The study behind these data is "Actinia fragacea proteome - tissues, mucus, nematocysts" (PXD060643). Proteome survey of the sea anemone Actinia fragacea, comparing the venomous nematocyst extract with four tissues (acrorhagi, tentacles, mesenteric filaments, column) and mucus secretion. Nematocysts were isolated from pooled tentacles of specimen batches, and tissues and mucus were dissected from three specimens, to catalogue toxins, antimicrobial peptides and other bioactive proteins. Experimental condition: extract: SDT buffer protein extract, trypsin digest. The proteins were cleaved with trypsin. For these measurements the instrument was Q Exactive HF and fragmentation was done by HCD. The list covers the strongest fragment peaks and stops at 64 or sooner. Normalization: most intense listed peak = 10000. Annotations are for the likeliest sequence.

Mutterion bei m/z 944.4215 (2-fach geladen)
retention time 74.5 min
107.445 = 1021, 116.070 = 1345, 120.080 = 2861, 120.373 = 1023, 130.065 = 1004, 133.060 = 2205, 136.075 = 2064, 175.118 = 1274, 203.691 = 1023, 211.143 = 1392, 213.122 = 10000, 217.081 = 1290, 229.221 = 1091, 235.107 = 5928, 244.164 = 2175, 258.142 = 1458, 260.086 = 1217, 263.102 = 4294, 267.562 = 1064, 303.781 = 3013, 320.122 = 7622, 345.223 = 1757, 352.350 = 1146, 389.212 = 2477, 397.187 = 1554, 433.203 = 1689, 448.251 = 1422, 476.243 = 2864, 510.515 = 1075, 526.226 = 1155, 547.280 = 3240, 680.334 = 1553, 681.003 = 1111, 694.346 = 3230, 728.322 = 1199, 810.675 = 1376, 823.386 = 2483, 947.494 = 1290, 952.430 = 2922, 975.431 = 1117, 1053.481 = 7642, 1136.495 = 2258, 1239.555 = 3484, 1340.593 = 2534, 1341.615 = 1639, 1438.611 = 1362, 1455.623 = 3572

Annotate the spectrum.
y3	389.212
y4	476.243
y5	547.280
y6	694.346
y7	823.386
y8	952.430
y9	1053.481
y10	1239.555
y11	1340.593
y12	1455.623
y12++	728.322
b2	263.102
b3	320.122
b4	433.203
y2-NH3	258.142
y12-NH3	1438.611
a2	235.107
int DT	217.081
imm(F)	120.080

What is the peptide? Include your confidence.
DFGLDTWTEEFASNQK
Probability: 99%
Runners-up: none